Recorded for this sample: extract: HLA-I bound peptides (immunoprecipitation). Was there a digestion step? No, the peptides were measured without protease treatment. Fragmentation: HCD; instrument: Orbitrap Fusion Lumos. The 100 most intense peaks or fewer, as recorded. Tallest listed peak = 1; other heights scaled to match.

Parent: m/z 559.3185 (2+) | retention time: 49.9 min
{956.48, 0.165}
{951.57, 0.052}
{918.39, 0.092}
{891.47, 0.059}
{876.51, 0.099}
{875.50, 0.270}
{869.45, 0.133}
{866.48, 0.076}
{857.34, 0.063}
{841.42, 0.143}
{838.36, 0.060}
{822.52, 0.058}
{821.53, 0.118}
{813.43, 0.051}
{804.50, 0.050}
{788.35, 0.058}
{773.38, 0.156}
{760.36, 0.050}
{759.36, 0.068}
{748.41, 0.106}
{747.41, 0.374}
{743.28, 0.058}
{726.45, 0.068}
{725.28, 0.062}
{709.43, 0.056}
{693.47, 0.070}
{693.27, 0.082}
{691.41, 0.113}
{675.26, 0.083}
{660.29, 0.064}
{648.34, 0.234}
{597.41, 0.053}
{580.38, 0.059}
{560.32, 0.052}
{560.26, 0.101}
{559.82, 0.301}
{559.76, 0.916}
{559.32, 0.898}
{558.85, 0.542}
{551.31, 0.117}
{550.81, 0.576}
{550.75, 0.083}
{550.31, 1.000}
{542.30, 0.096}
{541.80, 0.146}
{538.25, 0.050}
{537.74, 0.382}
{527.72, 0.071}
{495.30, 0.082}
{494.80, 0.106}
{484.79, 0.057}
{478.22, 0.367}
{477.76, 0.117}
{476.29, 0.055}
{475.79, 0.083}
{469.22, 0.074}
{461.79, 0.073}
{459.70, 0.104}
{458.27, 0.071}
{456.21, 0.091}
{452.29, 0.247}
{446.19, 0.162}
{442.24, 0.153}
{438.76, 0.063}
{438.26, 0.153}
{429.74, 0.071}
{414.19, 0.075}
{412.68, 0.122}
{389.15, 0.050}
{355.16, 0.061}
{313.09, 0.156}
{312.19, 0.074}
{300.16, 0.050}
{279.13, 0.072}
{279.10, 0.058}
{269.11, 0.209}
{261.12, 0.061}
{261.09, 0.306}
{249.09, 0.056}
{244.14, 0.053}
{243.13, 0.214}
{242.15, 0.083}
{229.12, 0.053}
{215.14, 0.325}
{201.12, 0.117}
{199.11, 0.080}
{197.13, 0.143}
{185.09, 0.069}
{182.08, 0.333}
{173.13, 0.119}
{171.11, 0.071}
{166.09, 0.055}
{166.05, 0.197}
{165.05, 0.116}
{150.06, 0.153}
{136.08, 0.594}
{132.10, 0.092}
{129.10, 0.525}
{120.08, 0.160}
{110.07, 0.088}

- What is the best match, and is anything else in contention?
  ELKVKLQEM [near certain, 99%]

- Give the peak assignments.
  550.31 = parent-H2O(2+) | 559.32 = parent(2+) | 550.81 = parent-H2O(2+) M+1 | 747.41 = y6 | 215.14 = a2 | 261.09 = y2-H2O | 559.82 = parent(2+) M+1 | 875.50 = y7 | 452.29 = b4-H2O | 648.34 = y5 | 243.13 = b2 | 438.26 = y7(2+) | 150.06 = y1 | 821.53 = b7-H2O | 494.80 = y8(2+) | 748.41 = y6 M+1 | 876.51 = y7 M+1 | 475.79 = b8-H2O(2+) | 495.30 = y8(2+) M+1 | 429.74 = y7-NH3(2+) | 693.47 = b6-H2O | 438.76 = y7(2+) M+1 | 580.38 = b5-H2O | 279.10 = y2 | 484.79 = b8(2+) | 476.29 = b8-H2O(2+) M+1 | 244.14 = b2 M+1 | 560.32 = parent(2+) M+2 | 389.15 = y3-H2O

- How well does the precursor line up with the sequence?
  Since the calculated m/z is 559.3179, the error works out to +1.0 ppm.